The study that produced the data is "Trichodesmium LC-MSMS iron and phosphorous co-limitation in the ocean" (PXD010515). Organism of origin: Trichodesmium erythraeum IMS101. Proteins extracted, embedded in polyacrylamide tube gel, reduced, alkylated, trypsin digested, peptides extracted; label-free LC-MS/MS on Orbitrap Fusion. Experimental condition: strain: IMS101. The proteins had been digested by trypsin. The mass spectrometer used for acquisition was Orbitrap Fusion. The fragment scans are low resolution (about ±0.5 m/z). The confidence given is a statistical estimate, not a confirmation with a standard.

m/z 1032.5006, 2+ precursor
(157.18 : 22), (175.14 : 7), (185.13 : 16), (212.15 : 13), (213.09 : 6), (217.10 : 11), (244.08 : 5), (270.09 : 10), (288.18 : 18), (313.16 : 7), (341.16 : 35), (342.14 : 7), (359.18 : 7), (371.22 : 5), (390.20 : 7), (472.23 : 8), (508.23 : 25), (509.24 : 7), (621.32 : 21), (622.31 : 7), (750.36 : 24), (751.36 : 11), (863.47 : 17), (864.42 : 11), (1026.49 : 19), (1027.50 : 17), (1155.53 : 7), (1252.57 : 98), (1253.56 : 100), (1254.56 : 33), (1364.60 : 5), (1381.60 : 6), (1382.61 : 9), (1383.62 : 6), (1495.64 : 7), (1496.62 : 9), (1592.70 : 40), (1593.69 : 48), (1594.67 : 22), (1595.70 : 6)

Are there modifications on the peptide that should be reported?
None to report.

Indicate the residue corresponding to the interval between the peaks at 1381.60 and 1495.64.
The peaks are 114.04 apart, matching asparagine (N) with residue mass 114.04.

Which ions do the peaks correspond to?
  157.18 a2 or y1-H2O
  175.14 y1
  185.13 b2
  371.22 b4
  472.23 b5
  508.23 y4
  509.24 y4 M+1
  621.32 y5
  622.31 y5 M+1
  750.36 y6
  751.36 y6 M+1
  863.47 y7
  864.42 y7 M+1
  1026.49 y8
  1155.53 y9
  1252.57 y10
  1364.60 y11-NH3
  1381.60 y11
  1495.64 y12
  1592.70 y13
  1593.69 y13 M+1

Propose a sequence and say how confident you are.
  AIADTPNEPEYIEIGFER - 0.99

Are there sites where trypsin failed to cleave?
None present.

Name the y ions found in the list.
y1, y4, y5, y6, y7, y8, y9, y10, y11, y12 and y13.